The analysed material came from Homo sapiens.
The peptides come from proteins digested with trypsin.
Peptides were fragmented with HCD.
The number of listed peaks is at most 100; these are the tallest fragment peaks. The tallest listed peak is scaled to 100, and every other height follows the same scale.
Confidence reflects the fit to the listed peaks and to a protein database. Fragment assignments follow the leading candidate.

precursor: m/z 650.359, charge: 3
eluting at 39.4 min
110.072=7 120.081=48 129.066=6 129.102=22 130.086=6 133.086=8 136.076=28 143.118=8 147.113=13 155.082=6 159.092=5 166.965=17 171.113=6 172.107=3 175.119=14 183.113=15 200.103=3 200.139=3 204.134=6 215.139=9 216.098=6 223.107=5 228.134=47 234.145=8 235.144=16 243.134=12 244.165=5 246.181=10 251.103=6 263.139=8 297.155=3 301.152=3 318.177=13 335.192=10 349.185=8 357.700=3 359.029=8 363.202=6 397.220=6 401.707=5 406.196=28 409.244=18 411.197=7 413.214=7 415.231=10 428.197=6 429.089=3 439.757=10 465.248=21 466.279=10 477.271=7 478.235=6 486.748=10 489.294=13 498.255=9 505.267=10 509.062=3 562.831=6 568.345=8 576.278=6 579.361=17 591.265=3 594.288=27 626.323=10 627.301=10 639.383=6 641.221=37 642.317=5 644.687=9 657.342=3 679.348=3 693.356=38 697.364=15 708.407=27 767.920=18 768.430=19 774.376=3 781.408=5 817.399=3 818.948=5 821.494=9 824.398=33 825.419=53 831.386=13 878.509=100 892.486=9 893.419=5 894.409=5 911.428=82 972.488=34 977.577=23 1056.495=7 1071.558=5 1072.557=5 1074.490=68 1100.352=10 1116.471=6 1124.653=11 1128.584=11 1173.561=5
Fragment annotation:
y7 878.509
b9 825.419
immonium F 120.081
b10 972.488
immonium Y 136.076
internal ELY 406.196
y5 708.407
y8 977.577
y14²⁺ 767.920
y4 579.361
b8 697.364
y1 175.119
y8²⁺ 489.294
y9 1124.653
b12 1128.584
b10²⁺ 486.748
y7²⁺ 439.757
y3 466.279
b7 626.323
b4 415.231
prec-NH3³⁺ 644.687
y6 821.494
b8²⁺ 349.185
b9²⁺ 413.214
internal PGGAQ 411.197
y9²⁺ 562.831
b4-H2O 397.220
b10-NH3²⁺ 478.235
b11 13C 1072.557
b11 1071.558
b8-H2O 679.348
b3-NH3 297.155
Best hit: KGQTPGGAQFVGLELYKR
Certainty: 99%
Modifications: none; Formula: C88H141N25O25; Monoisotopic mass: 1948.0530 Da; Share of listed intensity explained: 41%; From protein: Cullin-1 (CUL1, Q13616); Species: Homo sapiens; Stretches of unproven order: K1-T4, P5-G7, Y16-K17